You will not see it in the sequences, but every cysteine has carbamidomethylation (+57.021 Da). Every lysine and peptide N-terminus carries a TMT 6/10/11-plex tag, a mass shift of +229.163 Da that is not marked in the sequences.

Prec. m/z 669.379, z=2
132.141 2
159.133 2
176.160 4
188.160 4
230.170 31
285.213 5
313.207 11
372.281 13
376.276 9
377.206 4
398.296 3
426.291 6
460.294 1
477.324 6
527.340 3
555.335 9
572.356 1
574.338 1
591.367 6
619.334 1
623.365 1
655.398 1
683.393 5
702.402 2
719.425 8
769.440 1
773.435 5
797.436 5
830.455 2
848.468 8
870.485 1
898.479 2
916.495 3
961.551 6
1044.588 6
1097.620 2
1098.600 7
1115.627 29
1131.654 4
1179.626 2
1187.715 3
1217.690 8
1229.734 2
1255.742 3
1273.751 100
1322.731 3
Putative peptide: M(ox)IEQNTK
Posterior probability: 99%
PTMs: oxidation on M1 | Matched intensity: 33% | Bond coverage: 6 of 6 | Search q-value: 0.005 | From protein: Alpha-1-antitrypsin (SERPINA1, P01009) | Residues: 398-404 | Organism: Homo sapiens | Precursor neutral mass: 1336.743 Da | Specificity: one end was not made by the enzyme
Matched peaks: y1 (376.276), y2 (477.324), y3 (591.367), y4 (719.425), y5 (848.468), y6 (961.551), b1 (377.206), b3 (619.334), y2-NH3 (460.294), y3-NH3 (574.338), y4-NH3 (702.402), y5-H2O (830.455), b2-CH4SO (426.291), b3-CH4SO (555.335), b4-CH4SO (683.393), b5-CH4SO (797.436), b6-CH4SO (898.479), cleaved tag (230.170)

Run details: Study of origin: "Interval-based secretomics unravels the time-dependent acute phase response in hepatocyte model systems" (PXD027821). Sampled organism(s): Homo sapiens. The protease used was trypsin. The peptides were measured on Q Exactive.